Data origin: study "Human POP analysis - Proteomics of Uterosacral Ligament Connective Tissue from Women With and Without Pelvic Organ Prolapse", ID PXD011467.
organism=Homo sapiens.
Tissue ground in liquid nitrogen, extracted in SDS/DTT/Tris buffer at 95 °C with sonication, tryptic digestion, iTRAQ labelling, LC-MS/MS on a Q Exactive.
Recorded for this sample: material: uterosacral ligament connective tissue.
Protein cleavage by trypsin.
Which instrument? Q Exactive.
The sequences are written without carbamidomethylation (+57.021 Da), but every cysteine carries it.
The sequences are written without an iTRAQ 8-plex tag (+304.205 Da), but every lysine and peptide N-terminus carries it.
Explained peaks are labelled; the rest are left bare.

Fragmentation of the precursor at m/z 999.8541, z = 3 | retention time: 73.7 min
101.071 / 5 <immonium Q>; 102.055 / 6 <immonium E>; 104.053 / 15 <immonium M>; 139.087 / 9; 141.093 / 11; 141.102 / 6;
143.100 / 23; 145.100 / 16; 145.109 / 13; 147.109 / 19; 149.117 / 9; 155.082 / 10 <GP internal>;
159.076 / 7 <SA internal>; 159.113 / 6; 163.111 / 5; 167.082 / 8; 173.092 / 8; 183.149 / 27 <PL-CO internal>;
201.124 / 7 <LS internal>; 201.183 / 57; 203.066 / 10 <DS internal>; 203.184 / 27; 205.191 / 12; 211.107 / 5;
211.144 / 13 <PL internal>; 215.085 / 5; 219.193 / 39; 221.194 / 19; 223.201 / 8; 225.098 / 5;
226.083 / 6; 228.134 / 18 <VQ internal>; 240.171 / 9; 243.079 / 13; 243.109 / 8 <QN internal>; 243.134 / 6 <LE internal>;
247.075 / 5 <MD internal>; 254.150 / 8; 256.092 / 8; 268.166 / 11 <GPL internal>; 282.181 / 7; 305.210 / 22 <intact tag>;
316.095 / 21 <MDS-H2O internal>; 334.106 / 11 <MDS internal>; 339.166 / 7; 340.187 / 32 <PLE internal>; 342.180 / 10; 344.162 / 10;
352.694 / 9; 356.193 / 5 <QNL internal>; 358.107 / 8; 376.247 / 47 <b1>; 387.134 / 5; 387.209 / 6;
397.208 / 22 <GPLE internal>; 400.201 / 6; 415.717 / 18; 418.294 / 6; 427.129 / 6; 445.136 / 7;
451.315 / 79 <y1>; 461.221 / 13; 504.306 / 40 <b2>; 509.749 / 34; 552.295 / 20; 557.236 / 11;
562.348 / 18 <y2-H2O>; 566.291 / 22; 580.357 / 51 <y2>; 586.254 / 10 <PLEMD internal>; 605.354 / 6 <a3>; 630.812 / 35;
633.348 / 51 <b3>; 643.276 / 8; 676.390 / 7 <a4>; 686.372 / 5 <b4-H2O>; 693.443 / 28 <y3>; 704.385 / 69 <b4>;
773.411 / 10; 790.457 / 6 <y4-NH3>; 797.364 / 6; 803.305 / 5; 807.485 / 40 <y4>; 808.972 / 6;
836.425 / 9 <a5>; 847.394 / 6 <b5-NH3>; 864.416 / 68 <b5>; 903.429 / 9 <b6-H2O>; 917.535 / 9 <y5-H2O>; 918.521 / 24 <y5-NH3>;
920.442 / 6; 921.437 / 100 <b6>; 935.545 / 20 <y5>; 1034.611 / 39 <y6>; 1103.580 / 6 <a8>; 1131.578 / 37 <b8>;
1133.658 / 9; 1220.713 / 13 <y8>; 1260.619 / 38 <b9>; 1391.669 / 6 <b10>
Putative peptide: AQEACGPLEMDSALSVVQNLEK
Confidence in the match: very high, 99%
Chemical formula: C113[13C]14H213N33[15N]2O43S2 | Intensity explained: 63% | Protein's organism: Homo sapiens | Measured neutral mass: 2996.540 Da